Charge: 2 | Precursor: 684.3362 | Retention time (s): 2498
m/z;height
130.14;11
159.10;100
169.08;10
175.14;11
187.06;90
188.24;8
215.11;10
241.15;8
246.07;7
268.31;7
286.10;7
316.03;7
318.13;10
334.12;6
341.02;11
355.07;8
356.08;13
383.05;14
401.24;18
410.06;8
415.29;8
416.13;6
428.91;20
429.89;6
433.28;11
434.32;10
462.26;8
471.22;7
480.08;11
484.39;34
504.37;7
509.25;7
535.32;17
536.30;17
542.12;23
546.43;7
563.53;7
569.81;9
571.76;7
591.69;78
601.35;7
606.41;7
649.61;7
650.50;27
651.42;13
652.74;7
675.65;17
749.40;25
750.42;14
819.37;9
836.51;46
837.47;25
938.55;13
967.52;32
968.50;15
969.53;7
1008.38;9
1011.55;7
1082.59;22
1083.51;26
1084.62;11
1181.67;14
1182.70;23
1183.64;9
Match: SVVDMSVDTMKR
Certainty: 99%
Mods: none | Elemental formula: C55H98N16O20S2 | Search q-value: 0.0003 | Protein: 4-hydroxy-tetrahydrodipicolinate synthase (dapA, A0AAX3WB87) | Position in protein: 144-155 | Organism: Methylorubrum extorquens | Neutral mass: 1366.658 Da | Residues whose order the peaks leave open: S1-V2, M10-K11
Peak assignments:
175.14	y1
434.32	y3
535.32	y4
650.50	y5
749.40	y6
836.51	y7
967.52	y8
484.39	y8²⁺
1082.59	y9
1181.67	y10
591.69	y10²⁺
187.06	b2
401.24	b4
169.08	b2-H2O
268.31	b3-H2O
601.35	b6-H2O
159.10	a2
504.37	a5
675.65	precursor-H2O²⁺
651.42	y5 isotope
750.42	y6 isotope
837.47	y7 isotope
968.50	y8 isotope

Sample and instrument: Species: Methylorubrum extorquens PA1. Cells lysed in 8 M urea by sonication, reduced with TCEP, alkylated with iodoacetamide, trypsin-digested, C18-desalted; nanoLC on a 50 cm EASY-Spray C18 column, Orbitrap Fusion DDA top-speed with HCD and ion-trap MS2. Experimental condition: strain: PA1; material: bacterial cells. Enzyme used for proteolysis: trypsin. The peptide ions were fragmented by HCD; the mass spectrometer was Orbitrap Fusion. Fragments were measured at unit resolution, so match them within 0.5 m/z.